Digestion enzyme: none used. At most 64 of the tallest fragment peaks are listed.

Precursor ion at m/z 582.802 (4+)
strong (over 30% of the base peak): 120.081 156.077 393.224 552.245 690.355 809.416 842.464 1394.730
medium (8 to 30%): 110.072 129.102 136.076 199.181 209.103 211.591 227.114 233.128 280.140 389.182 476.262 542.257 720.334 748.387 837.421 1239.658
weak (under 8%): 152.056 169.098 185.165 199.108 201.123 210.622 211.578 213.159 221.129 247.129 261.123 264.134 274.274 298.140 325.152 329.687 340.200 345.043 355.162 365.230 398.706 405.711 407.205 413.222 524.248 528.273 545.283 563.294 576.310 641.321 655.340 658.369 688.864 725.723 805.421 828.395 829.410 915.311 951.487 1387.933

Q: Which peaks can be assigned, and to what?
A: y1 (156.077), y2 (227.114), y3 (340.200), y5 (542.257), y6 (655.340), y12 (1394.730), y13++ (748.387), b2 (261.123), b3 (389.182), b4 (552.245), b6 (720.334), y2-H2O (209.103), y5-H2O (524.248), y10-NH3++ (576.310), y12-H2O++ (688.864), a2 (233.128), int(PA) (169.098), int(TP) (199.108), int(LS) (201.123), int(PEQ) (355.162), imm. H (110.072), imm. Y (136.076)

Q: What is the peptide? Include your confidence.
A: PYQYPALTPEQKKELSDIAH 99%
Likely interfering peptide: AAHLPAEFTPAVHASLD/3 at m/z 582.97, with y2 (247.129), b3 (280.140), b4 (393.224), y6 (641.321), b7 (690.355), y8 (809.416), b8 (837.421)